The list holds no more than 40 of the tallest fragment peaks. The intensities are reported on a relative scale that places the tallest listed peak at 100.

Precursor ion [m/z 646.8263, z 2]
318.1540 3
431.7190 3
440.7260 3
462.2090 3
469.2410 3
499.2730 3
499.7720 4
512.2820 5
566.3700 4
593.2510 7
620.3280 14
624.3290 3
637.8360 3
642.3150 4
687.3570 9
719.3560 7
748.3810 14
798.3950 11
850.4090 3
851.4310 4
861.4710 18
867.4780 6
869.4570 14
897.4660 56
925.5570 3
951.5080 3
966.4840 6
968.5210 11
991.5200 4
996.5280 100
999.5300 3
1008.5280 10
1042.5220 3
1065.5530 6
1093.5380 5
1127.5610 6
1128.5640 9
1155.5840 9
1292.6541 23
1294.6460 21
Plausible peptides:
* HIDREFVVMF | 99%
Molecular formula: C60H89N15O15S | Monoisotopic mass: 1291.6383 Da | Matched intensity: 49% | Bonds covered: 6 of 9 | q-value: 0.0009 | From protein: Ceruloplasmin (CP, P00450) | Cleavage: one end was not made by the enzyme
Assignments: 996.5280 b8, 897.4660 b7, 1292.6541 p, 798.3950 b6, 1155.5840 y9, 1127.5610 b9, 1042.5220 y8, 440.7260 b7-NH3^2

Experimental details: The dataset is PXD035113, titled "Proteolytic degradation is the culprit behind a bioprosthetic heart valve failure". Derived from Homo sapiens. Digestion was done with trypsin. The measurements were made on maXis.